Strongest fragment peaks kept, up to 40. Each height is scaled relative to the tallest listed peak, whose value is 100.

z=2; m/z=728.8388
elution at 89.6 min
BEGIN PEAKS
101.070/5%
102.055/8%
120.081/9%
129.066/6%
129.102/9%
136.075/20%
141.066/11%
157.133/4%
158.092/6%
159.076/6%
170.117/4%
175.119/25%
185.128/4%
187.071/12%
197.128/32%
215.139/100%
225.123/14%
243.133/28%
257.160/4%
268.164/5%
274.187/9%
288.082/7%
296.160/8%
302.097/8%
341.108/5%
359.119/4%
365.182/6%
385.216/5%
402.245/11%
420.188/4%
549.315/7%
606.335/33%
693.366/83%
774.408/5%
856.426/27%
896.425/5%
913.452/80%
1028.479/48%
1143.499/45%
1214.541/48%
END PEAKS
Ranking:
1. ELADDGYSGFQVR | 0.99
Molecular formula: C63H93N17O23; Calculated mass: 1455.6630 Da; Error: +0.0 ppm; Share of listed intensity explained: 89%; Backbone bonds with an ion: 11 of 12; Protein: 40S ribosomal protein S3 (C4Q4Q6); Protein positions: 30-42; Protein's organism: Schistosoma mansoni; Precursor neutral mass: 1455.663 Da; Order taken from the database: E1-L2
Marked peaks: 215.139 -> a2; 693.366 -> y6; 913.452 -> y8; 1214.541 -> y11; 1028.479 -> y9; 1143.499 -> y10; 606.335 -> y5; 243.133 -> b2; 856.426 -> y7; 175.119 -> y1; 136.075 -> immonium Y; 225.123 -> b2-H2O; 187.071 -> AD internal; 402.245 -> y3; 120.081 -> immonium F; 274.187 -> y2; 302.097 -> ADD internal; 296.160 -> b3-H2O; 102.055 -> a1; 288.082 -> DDG internal; 549.315 -> y4; 159.076 -> AD-CO internal; 158.092 -> y1-NH3; 101.070 -> immonium Q; 385.216 -> y3-NH3; 896.425 -> y8-NH3; 359.119 -> ADDG internal; 157.133 -> LA-CO internal; 185.128 -> LA internal; 420.188 -> SGFQ internal; 257.160 -> y2-NH3

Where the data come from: The specimen is from Schistosoma mansoni. Sample conditions: material: male head; time: adult, 45 days after mouse infection; sex: male. Enzyme used for proteolysis: trypsin.